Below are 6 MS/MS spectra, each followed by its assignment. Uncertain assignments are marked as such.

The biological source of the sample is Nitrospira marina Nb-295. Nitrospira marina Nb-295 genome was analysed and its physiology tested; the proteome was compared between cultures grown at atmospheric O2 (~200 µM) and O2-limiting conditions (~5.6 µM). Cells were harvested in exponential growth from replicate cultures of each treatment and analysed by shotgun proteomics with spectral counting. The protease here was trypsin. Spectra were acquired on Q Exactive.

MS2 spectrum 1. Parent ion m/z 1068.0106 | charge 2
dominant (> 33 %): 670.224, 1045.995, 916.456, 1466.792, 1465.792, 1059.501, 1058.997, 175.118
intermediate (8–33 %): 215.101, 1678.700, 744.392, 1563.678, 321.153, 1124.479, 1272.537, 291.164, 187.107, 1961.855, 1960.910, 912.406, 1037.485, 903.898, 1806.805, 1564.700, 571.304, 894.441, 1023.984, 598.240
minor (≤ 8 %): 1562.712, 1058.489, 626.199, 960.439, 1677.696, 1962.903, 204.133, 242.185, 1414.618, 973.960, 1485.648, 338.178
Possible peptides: no reliable match

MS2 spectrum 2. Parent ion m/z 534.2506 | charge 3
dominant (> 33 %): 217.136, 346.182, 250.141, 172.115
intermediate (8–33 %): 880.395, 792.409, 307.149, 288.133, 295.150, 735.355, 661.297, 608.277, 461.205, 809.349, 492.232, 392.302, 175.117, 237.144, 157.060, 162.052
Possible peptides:
1. MLQEAVDALFDNGR with a sodium ion in place of a proton (+21.982 Da) (unlocalised) (90%)
Explained peaks: y1 = 175.117 | a2 = 217.136 | y3 = 346.182 | y4 = 461.205 | y5 = 608.277 | y13^2 = 735.355 | y7 = 792.409 | b7 = 809.349 | b8 = 880.395

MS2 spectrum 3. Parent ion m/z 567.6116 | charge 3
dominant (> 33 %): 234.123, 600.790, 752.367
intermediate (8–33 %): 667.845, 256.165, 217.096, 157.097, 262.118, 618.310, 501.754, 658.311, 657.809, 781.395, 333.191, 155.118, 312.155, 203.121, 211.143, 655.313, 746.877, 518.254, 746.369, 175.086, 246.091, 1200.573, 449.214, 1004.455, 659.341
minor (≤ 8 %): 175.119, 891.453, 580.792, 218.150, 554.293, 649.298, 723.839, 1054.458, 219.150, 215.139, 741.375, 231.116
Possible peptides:
1. GVVMNPVDHPHGGGE(me)GK (45%)
2. GVVMNPVDHPHGGGEGK(me) (30%)
These differ only in where the modification sits.
Explained peaks (top candidate): b2 = 157.097 | b3 = 256.165 | PVD internal = 312.155 | PVDH internal = 449.214 | y6 = 518.254 | y12^2 = 600.790 | y7 = 655.313 | y13^2 = 657.809 | y13^2 iso1 = 658.311 | y8 = 752.367 | y10 = 1004.455 | y12 = 1200.573

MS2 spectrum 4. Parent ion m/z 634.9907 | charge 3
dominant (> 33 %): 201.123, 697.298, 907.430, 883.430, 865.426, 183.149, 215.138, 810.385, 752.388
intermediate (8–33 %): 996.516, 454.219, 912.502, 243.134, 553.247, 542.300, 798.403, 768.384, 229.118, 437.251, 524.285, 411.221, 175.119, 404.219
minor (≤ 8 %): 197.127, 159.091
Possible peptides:
1. DLSLVHSMIPLGSC(pam)TMK (35%)
Explained peaks: a2 = 201.123 | b2 = 229.118 | b4-H2O = 411.221 | SLVH internal = 437.251 | y8^2 = 454.219 | y4 = 553.247 | y6 = 697.298 | b7 = 752.388 | y7 = 810.385 | b8-H2O = 865.426 | b8 = 883.430 | y8 = 907.430 | b9 = 996.516

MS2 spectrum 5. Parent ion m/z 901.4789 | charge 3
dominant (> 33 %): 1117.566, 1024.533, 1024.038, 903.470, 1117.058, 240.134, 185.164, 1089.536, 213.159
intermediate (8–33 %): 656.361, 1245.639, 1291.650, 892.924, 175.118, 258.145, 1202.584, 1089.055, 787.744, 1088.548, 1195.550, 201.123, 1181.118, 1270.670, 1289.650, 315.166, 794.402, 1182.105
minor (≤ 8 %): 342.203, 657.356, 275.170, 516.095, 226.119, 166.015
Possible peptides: none found

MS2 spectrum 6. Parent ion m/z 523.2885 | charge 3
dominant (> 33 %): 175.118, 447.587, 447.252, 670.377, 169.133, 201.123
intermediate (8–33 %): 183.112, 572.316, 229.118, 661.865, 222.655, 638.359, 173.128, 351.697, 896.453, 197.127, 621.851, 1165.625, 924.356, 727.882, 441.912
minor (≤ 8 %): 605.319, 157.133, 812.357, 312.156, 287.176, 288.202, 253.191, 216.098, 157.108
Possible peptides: no peptide assigned